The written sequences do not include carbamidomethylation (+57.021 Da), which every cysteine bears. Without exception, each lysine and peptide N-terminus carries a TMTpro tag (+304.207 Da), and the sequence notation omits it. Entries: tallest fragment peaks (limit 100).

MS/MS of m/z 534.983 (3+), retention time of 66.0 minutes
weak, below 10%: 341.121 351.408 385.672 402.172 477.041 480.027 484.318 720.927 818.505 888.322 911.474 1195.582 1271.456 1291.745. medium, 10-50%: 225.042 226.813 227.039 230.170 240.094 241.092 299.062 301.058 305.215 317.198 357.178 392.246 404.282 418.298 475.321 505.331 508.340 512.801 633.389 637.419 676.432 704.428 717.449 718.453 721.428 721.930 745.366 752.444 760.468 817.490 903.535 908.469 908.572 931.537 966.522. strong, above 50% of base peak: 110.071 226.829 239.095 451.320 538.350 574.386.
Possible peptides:
1. SIQAFDVSK 99%
Elemental formula: C60[13C]14H121N13[15N]4O21
Bonds covered: 8 of 8
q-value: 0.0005
Organism: Bdellovibrio bacteriovorus
Precursor neutral mass: 1601.927 Da
Explained peaks: {"tag ion": 305.215, "b1": 392.246, "y1": 451.320, "b2": 505.331, "y2": 538.350, "b3": 633.389, "y3": 637.419, "a4": 676.432, "b4": 704.428, "y4": 752.444, "b6": 966.522}

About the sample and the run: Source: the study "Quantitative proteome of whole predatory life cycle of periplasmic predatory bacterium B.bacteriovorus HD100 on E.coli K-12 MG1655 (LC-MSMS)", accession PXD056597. Biological source: Bdellovibrio bacteriovorus HD100. Sample conditions: strain: HD100 and K-12 MG1655; material: cell pellet; genotype: wild type; medium: Ca/HEPES buffer. Protease used: trypsin. Tandem mass spectra were obtained on Orbitrap Fusion Lumos.